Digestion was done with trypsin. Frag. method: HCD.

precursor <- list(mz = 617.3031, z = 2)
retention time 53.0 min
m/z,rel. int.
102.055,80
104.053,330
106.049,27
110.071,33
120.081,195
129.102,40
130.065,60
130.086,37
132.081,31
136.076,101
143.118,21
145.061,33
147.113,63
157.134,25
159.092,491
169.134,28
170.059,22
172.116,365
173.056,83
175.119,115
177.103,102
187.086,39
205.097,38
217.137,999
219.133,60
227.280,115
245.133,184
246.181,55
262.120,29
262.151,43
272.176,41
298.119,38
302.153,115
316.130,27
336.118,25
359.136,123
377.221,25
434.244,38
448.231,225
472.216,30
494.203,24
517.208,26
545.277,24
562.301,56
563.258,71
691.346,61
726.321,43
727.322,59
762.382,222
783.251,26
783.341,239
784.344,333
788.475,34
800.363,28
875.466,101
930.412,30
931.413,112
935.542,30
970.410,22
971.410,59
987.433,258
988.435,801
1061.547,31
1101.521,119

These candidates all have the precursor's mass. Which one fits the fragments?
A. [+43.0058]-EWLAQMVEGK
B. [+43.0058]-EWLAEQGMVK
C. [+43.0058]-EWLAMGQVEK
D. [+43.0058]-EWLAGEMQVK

Candidate B: [+43.0058]-EWLAEQGMVK.

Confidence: probable
Fragment annotation: 102.055 (imm E); 104.053 (imm M); 129.102 (y1-H2O); 130.086 (y1-NH3); 145.061 (a1); 147.113 (y1); 159.092 (imm W); 173.056 (b1); 246.181 (y2); 359.136 (b2); 377.221 (y3); 434.244 (y4); 472.216 (b3); 545.277 (y5-NH3); 562.301 (y5); 691.346 (y6); 762.382 (y7); 800.363 (b6); 875.466 (y8); 970.410 (b8-H2O); 1061.547 (y9)